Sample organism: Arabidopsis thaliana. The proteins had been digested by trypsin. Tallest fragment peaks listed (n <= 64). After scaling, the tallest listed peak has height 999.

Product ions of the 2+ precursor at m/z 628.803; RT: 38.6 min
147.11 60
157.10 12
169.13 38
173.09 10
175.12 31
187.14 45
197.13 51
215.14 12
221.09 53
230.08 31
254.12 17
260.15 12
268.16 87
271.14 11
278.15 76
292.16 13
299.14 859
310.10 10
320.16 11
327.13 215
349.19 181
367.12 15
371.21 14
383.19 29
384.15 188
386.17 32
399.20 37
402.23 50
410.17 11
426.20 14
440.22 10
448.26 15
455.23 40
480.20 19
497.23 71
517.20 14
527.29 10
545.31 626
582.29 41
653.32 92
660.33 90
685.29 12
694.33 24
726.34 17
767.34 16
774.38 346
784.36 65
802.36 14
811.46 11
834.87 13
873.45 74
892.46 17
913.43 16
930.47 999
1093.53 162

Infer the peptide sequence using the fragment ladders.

The precursor has m/z 628.803 and charge 2+, which gives a neutral mass of 1255.591 Da.

y series, read from the C-terminus, starting from water plus a proton (19.018):
y1 147.11: +128.09 = K
y2 278.15: +131.04 = M
y3 349.19: +71.04 = A
y4 448.26: +99.07 = V
y5 545.31: +97.05 = P
y6 660.33: +115.02 = D
y7 774.38: +114.05 = N
y8 873.45: +99.07 = V
y9 930.47: +57.02 = G
y10 1093.53: +163.06 = Y
From the last y ion up to MH+: 163.07 = Y

Reading from the N-terminal end, the b series starts at a proton (1.007):
b2 327.13: +326.12 = a mass that would fit Y + Y
b3 384.15: +57.02 = G

Match = YYGVNDPVAMK, mass (calc.) = 1255.591 Da.

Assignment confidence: near certain
Interpreted peaks:
mz,ion
147.11,y(1)
278.15,y(2)
349.19,y(3)
448.26,y(4)
545.31,y(5)
660.33,y(6)
774.38,y(7)
873.45,y(8)
930.47,y(9)
1093.53,y(10)
327.13,b(2)
384.15,b(3)
299.14,a(2)
157.10,int GV
169.13,int PV-CO
197.13,int PV
221.09,int YG
230.08,int ND
268.16,int PVA
271.14,int GVN
320.16,int YGV
383.19,int DPVA
386.17,int GVND
399.20,int PVAM
426.20,int VNDP